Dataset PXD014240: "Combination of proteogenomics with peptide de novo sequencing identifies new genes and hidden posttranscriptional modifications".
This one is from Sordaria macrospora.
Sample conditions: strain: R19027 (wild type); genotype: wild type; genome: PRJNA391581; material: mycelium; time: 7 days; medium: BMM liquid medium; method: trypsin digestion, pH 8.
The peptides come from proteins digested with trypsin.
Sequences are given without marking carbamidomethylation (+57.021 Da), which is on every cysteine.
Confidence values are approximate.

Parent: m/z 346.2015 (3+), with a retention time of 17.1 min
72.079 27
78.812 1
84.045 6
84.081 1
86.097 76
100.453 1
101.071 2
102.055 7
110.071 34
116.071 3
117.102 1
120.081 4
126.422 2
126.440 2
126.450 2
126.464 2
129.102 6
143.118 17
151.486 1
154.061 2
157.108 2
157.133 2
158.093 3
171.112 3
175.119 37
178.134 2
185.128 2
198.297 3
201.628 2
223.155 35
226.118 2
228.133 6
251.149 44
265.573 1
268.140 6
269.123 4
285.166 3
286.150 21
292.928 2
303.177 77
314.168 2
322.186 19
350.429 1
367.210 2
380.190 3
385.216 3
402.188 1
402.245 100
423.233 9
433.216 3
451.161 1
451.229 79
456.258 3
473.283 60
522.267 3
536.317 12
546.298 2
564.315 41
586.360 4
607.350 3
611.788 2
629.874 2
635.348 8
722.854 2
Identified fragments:
- Imm-V, 72.079
- Imm-E-H2O, 84.045
- Imm-L/I, 86.097
- Imm-Q, 101.071
- Imm-E, 102.055
- Imm-H, 110.071
- internal-AV-CO, 143.118
- y1-H2O, 157.108
- internal-IA-CO, 157.133
- y1-NH3, 158.093
- internal-AV, 171.112
- y1, 175.119
- internal-IA, 185.128
- y3++, 201.628
- a2, 223.155
- b4++, 226.118
- internal-VQ, 228.133
- b2, 251.149
- y2-H2O, 285.166
- y2-NH3, 286.150
- y2, 303.177
- internal-IAE, 314.168
- b3, 322.186
- y3-NH3, 385.216
- y3, 402.245
- b8-NH3++, 423.233
- b4-H2O, 433.216
- b4, 451.229
- y4-NH3, 456.258
- y4, 473.283
- a5, 536.317
- b5-H2O, 546.298
- b5, 564.315
- b6, 635.348
Candidate: HIAELAVQR
Reliability: very high
Chemical formula: C45H77N15O13; Theoretical neutral mass: 1035.5825 Da; Precursor error: +0.1 ppm; Intensity explained: 91%; Bonds covered: 7 of 8; Precursor neutral mass: 1035.583 Da; Order not fixed by the main ion series: H1-I2